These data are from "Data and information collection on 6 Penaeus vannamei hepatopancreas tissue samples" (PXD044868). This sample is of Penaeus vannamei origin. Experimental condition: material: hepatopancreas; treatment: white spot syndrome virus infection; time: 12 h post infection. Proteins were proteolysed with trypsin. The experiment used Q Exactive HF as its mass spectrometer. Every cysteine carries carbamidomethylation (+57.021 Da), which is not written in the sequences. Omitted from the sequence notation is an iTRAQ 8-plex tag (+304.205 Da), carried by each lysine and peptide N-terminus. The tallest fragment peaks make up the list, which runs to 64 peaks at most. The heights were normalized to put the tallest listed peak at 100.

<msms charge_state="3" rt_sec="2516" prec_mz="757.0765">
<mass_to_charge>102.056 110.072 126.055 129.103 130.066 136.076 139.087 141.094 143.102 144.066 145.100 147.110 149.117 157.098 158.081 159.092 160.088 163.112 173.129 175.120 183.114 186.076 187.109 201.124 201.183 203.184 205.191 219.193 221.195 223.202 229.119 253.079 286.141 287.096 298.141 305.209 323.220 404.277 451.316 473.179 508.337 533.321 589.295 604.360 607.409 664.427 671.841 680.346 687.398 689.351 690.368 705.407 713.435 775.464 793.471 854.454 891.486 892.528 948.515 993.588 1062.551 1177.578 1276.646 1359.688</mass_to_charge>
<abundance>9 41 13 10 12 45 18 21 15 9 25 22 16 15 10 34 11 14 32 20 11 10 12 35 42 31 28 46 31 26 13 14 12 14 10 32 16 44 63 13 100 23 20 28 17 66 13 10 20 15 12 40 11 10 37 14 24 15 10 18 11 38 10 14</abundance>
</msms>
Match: VEATWGNDVTVEGVGK
Confidence: 99%
Other contenders: -
Mods: only the fixed ones
Molecular formula: C86[13C]14H161N25[15N]2O32
Calculated monoisotopic mass: 2268.2211 Da
Error: -5.9 ppm
Bonds covered: 15 of 15
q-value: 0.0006
Residues the ladder does not order: none
Matched peaks: 508.337 -> y(2), 664.427 -> y(4), 451.316 -> y(1), 404.277 -> b(1), 705.407 -> b(4), 1177.578 -> b(8), 793.471 -> y(5), 201.124 -> internal-VT, 159.092 -> W immonium, 173.129 -> internal-VT-CO, 604.360 -> b(3), 891.486 -> b(5), 533.321 -> b(2), 687.398 -> b(4)-H2O, 993.588 -> y(7), 607.409 -> y(3), 157.098 -> internal-GV, 892.528 -> y(6), 287.096 -> internal-GND, 1359.688 -> b(10)-H2O, 473.179 -> internal-WGND, 229.119 -> internal-VE, 286.141 -> internal-VEG, 183.114 -> internal-VT-H2O, 1062.551 -> b(7), 948.515 -> b(6), 1276.646 -> b(9), 775.464 -> y(5)-H2O, 129.103 -> internal-GV-CO, 102.056 -> E immonium